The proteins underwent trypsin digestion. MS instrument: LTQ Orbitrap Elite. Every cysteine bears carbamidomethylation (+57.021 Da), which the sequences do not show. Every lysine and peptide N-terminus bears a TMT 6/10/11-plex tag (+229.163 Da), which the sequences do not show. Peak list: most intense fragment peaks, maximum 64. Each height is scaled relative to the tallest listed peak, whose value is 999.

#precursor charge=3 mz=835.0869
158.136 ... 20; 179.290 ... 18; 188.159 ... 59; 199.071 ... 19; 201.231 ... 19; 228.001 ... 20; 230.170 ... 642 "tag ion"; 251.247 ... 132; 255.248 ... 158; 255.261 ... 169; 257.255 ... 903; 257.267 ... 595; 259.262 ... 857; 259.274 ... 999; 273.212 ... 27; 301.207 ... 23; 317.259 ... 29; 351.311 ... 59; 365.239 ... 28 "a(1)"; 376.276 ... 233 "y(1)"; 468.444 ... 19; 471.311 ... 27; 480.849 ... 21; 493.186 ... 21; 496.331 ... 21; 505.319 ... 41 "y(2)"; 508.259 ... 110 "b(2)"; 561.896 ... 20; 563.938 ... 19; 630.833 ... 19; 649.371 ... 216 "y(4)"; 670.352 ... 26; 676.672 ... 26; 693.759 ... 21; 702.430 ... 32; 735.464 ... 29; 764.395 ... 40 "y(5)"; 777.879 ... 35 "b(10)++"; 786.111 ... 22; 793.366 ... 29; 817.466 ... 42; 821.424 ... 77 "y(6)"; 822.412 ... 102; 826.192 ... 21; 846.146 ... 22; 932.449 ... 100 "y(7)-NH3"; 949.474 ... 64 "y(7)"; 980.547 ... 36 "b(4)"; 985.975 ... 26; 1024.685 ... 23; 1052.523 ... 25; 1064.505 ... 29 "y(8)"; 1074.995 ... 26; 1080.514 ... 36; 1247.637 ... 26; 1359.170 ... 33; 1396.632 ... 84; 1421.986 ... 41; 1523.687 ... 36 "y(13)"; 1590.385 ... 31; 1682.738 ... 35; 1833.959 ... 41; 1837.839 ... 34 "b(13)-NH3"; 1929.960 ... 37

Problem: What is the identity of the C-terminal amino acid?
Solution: It is lysine (K).

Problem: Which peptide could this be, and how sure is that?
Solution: YDKDGAETTDQGDGSEK (99%)